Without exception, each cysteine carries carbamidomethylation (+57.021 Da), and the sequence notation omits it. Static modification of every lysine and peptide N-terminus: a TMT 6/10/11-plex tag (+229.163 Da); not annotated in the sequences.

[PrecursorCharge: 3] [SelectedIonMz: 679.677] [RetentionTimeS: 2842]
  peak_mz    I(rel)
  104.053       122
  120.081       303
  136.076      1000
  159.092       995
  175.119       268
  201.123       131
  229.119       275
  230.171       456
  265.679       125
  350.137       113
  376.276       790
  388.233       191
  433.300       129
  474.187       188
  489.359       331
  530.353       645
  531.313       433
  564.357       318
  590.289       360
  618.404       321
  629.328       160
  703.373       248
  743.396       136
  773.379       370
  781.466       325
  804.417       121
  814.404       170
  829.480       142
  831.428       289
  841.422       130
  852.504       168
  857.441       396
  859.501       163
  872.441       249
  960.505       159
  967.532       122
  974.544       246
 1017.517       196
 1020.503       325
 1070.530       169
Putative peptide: MGLPDNYWQLSDVNR
Probability: 0.99
Chemical formula: C87[13C]4H138N23[15N]O27S | Calculated mass: 2035.9989 Da | Matched intensity: 49% | Bond coverage: 9 of 14 | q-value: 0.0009 | Protein: Myotubularin related protein 7 (Mtmr7, A0A8I6GGY0) | Protein's organism: Rattus norvegicus | Neutral mass: 2036.009 Da
Annotation: imm(Y) 136.076, imm(W) 159.092, cleaved tag 230.171, b3 531.313, b6 857.441, y5 590.289, b7 1020.503, y7 831.428, y1 175.119, y6 703.373, y8 1017.517, y3 388.233, y7-NH3 814.404, b5 743.396, LS internal 201.123, imm(M) 104.053

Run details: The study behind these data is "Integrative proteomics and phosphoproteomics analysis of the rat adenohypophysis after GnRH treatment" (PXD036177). Organism: Rattus norvegicus. Sample details: material: adenohypophysis; multiplexed conditions: negative control and GnRH (gonadorelin) treated. Digestion enzyme: trypsin. How were the spectra acquired? On Q Exactive HF, using HCD.